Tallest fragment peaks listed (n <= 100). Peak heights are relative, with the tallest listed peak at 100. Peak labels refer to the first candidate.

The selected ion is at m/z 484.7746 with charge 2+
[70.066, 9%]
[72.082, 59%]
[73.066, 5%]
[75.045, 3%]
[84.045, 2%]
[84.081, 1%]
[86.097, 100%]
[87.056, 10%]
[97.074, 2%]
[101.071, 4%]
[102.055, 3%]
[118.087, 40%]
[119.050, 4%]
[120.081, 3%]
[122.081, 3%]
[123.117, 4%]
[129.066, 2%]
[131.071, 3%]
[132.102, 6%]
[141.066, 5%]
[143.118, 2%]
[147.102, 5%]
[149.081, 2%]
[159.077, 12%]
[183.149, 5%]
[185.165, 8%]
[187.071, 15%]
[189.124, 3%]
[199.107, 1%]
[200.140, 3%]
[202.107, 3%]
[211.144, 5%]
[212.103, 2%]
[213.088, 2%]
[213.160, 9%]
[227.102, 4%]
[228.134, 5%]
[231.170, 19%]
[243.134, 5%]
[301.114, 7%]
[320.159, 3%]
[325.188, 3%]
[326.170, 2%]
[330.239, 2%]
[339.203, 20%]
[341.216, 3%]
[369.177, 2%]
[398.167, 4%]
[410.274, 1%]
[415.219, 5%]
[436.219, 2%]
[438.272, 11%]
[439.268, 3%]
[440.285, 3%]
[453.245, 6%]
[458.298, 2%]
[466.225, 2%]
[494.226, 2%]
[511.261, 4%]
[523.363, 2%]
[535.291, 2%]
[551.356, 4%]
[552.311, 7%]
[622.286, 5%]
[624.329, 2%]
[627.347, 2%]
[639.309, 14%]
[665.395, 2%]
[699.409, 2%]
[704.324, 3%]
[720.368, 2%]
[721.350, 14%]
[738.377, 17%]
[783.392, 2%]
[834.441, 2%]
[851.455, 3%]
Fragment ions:
118.09 → y1 +V
231.17 → y2 +L
330.24 → y3 +V
458.30 → y4 +Q
187.07 → b2 +GE
301.11 → b3 +N
398.17 → b4 +P
639.31 → b6 +LQ
738.38 → b7 +V
851.46 → b8 +L
213.16 → y2-H2O
440.29 → y4-H2O
494.23 → b5-NH3
622.29 → b6-NH3
720.37 → b7-H2O
721.35 → b7-NH3
834.44 → b8-NH3
159.08 → a2
183.15 → int PL-CO
200.14 → int QV-CO
211.14 → int PL
212.10 → int NP
228.13 → int QV
325.19 → int NPL
339.20 → int PLQ
341.22 → int LQV
438.27 → int PLQV
453.25 → int NPLQ
551.36 → int PLQVL
70.07 → immonium P
72.08 → immonium V
84.05 → immonium E-H2O
86.10 → immonium L/I
87.06 → immonium N
101.07 → immonium Q
102.06 → immonium E
Candidate: GENPLQVLV
Probability correct: 0.99
Could also be: none found
Formula: C43H73N11O14
Intensity explained: 78%
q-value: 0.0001
Source protein: Small ribosomal subunit protein uS7 (RPS5, P46782)
Protein's organism: Homo sapiens
Neutral mass: 967.535 Da

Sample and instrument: This one is from Homo sapiens. Experimental condition: strain: HMy2.C1R transfected with HLA-B*40:02; material: B lymphoblastoid cells; extract: HLA class I-bound peptides (W6/32 immunoaffinity, acid elution). Proteolytic digestion was not part of the sample preparation. For these measurements the instrument was Q Exactive and fragmentation was done by HCD.